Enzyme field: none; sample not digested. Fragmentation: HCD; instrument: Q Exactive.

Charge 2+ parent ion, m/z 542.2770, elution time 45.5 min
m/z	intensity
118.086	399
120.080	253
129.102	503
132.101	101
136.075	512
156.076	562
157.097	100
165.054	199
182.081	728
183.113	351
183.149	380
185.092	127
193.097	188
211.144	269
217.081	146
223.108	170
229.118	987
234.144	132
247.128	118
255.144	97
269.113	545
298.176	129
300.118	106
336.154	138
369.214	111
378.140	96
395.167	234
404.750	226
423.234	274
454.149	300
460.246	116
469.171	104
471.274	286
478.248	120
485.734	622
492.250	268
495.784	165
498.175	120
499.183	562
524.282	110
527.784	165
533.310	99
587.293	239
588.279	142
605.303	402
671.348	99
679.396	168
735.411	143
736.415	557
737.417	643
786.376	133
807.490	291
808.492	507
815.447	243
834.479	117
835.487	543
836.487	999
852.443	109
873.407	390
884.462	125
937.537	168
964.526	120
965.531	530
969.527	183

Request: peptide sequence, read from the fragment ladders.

For precursor m/z 542.2770 and charge 2+: neutral mass 1082.539 Da.

Stepping through the y ions from the C-terminus, beginning from water plus a proton (19.018):
y1 156.076: +137.058 = H
y2 255.144: +99.068 = V
y4 423.234: +168.090 = a gap that fits A + P (order open)
y5 524.282: +101.048 = T
y6 671.348: +147.066 = F
y7 786.376: +115.028 = D
y8 873.407: +87.031 = S
From the final y ion to the full peptide (MH+): 210.14 = a gap that fits L/I + P (order open)

Start at 1.007 (a proton) and follow the b series from the N-terminus:
b2 211.144: +210.137 = a gap that fits L/I + P (order open)
b3 298.176: +87.032 = S

These singly charged ions give only part of the sequence: [gap 210.137]SDFT[gap 168.090]VH.

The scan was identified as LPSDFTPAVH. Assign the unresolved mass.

LP weighs 210.137, for the gap of 210.137.
PA weighs 168.090, for the gap of 168.090.
Peptide mass: 1082.540 Da (calculated).

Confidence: almost certain, 99%
Fragment ions:
- 120.080: Imm-F
- 156.076: y1
- 183.149: a2
- 211.144: b2
- 255.144: y2
- 298.176: b3
- 423.234: y4
- 485.734: y9²⁺
- 524.282: y5
- 671.348: y6
- 786.376: y7
- 873.407: y8